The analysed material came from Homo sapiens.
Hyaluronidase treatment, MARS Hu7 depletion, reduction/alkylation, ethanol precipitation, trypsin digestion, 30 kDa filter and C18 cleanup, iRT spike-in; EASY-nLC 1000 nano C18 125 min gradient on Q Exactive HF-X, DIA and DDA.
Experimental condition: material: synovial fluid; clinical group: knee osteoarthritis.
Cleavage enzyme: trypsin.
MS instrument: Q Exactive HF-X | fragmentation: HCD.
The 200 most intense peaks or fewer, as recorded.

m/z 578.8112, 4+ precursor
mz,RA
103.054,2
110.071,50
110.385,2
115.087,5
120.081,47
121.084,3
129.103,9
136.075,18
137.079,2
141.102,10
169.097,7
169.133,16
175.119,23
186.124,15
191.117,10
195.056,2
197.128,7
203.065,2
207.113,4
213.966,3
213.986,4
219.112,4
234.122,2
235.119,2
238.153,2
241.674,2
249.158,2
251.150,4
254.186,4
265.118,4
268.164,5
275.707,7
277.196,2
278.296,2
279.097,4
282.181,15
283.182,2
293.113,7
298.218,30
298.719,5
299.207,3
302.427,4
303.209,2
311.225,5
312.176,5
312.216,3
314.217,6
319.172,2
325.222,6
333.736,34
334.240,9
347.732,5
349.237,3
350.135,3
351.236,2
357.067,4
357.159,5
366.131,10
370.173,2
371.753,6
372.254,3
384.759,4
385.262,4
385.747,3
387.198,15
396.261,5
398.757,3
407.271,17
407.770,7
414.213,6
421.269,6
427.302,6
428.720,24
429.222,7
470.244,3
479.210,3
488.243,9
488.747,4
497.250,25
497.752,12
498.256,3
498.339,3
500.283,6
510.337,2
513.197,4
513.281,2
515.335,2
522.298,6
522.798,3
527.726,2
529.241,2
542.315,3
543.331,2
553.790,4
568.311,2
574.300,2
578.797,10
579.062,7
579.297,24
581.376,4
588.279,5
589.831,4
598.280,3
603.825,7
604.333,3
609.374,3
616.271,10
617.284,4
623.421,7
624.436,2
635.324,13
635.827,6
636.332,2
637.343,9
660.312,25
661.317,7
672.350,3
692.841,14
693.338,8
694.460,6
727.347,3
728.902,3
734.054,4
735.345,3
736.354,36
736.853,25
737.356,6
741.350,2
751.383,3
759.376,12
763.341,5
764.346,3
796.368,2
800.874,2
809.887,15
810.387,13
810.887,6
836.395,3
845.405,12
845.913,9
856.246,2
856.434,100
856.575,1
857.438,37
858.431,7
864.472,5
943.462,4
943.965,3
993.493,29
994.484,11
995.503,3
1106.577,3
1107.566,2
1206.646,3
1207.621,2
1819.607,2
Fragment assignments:
175.119 → y1 +R
387.198 → y3 +PD
500.283 → y4 +L
660.312 → y5 +C[Carbamidomethyl]
759.376 → y6 +V
856.434 → y7 +P
428.720 → y7^2
993.493 → y8 +H
497.250 → y8^2
1106.577 → y9 +I
553.790 → y9^2
635.324 → y10^2 +Y
692.841 → y11^2 +D
736.354 → y12^2 +S
809.887 → y13^2 +F
845.405 → y14^2 +A
943.462 → y16^2 +PV
299.207 → b2 +LK[Carbamidomethyl]
427.302 → b3 +K
623.421 → b5 +PV
312.216 → b5^2
694.460 → b6 +A
347.732 → b6^2
421.269 → b7^2 +F
522.298 → b9^2 +SD
1206.646 → b10 +Y
603.825 → b10^2
728.902 → b12^2 +IH
370.173 → y3-NH3
488.243 → y8-H2O^2
727.347 → y12-H2O^2
836.395 → y14-H2O^2
282.181 → b2-NH3
141.102 → b2-H2O^2
303.209 → b5-H2O^2
169.133 → int(PV-CO)
191.117 → int(AF-CO)
197.128 → int(PV)
203.065 → int(SD)
219.112 → int(AF)
235.119 → int(HP)
251.150 → int(IH)
268.164 → int(PVA)
279.097 → int(DY)
314.217 → int(K[Carbamidomethyl]K)
325.222 → int(KPV)
350.135 → int(FSD)
357.159 → int(PVC[Carbamidomethyl])
366.131 → int(SDY)
396.261 → int(KPVA)
414.213 → int(YIH)
470.244 → int(PVC[Carbamidomethyl]L)
479.210 → int(SDYI)
510.337 → int(K[Carbamidomethyl]KPV)
513.197 → int(FSDY)
529.241 → int(DYIH)
110.071 → imm. H
120.081 → imm. F
136.075 → imm. Y
121.084 → imm. F+i
137.079 → imm. Y+i
283.182 → b2-NH3+i
429.222 → y7^2+i
488.747 → y8-H2O^2+i
497.752 → y8^2+i
498.256 → y8^2+2i
522.798 → b9^2+i
635.827 → y10^2+i
636.332 → y10^2+2i
661.317 → y5+i
693.338 → y11^2+i
736.853 → y12^2+i
737.356 → y12^2+2i
810.387 → y13^2+i
810.887 → y13^2+2i
845.913 → y14^2+i
857.438 → y7+i
943.965 → y16^2+i
Leading candidate: LK[Carbamidomethyl]KPVAFSDYIHPVC[Carbamidomethyl]LPDR (confidence 0.65); other (confidence 0.35)
Neutral mass: 2311.216 Da